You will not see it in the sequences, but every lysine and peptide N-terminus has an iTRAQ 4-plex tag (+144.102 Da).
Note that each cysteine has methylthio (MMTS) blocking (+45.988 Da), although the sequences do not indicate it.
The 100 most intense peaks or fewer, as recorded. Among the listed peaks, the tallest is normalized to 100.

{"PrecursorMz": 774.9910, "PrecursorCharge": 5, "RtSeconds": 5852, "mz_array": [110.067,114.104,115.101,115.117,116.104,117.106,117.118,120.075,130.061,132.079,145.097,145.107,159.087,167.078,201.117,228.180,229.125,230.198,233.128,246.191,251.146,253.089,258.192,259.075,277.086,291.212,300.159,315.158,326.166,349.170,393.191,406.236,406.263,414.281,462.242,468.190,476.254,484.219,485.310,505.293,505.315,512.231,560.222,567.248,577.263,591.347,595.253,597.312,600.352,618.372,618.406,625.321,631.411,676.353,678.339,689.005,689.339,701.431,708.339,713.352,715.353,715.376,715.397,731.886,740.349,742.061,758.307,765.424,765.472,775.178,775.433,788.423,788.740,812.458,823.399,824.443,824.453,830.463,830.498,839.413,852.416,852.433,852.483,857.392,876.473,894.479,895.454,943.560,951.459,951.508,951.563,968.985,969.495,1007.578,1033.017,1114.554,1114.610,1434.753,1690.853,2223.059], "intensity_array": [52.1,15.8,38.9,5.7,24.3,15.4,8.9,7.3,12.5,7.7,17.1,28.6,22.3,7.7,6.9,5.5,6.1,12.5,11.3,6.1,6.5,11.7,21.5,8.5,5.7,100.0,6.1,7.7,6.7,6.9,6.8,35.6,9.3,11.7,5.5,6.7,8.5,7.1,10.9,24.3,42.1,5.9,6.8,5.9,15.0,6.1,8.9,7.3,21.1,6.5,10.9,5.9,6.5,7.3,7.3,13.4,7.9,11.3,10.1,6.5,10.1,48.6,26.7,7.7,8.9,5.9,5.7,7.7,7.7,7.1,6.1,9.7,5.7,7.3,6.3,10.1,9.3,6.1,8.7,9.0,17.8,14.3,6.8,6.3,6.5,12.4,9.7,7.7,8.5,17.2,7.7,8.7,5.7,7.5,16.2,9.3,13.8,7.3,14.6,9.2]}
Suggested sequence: LVGADDHVYPNHLDVM(+15.99)QWLADSNLLEM(+15.99)IVDK
Match probability: 99%
Modifications: oxidation on M16 and oxidation on M27 | Molecular formula: C166[13C]6H268N42[15N]2O53S2 | Monoisotopic mass: 3869.9212 Da | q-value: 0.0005 | Observed mass: 3869.919 Da | Stretches of unproven order: V2-G3, A4-D5, P10-L13, W18-L19, A20-L24
Peak labels:
114.104,reporter
115.101,reporter
115.117,reporter
116.104,reporter
117.106,reporter
117.118,reporter
230.198,a1
258.192,b1
291.212,y1
300.159,LAD internal
406.236,y2
414.281,b3
476.254,b8^2
505.315,y3
512.231,YPNH internal
597.312,b15^3
600.352,b5
618.406,y4
689.005,b17^3
689.339,b17^3 iso1
701.431,y5-CH4SO
715.376,b6
765.424,y5
788.423,b13^2
788.740,b19^3
824.443,a7
852.433,b7
876.473,y6-H2O
894.479,y6
895.454,b15^2
943.560,y7-CH4SO
951.508,b8
968.985,b16^2
1007.578,y7
1033.017,b17^2
1114.554,b9
1690.853,b14

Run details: Sample source (organism): Arabidopsis thaliana. The study searched for proteins downstream of the ubiquitin-conjugating enzyme PHO2 in Arabidopsis roots. It used iTRAQ-labelled quantitative membrane proteomics, comparing wild type and the pho2 mutant under two phosphate growth conditions, with SCX-fractionated replicate sets. Conditions of this sample: material: root; fraction: SCX fraction 48. The peptides come from proteins digested with trypsin. Which instrument? TripleTOF 5600.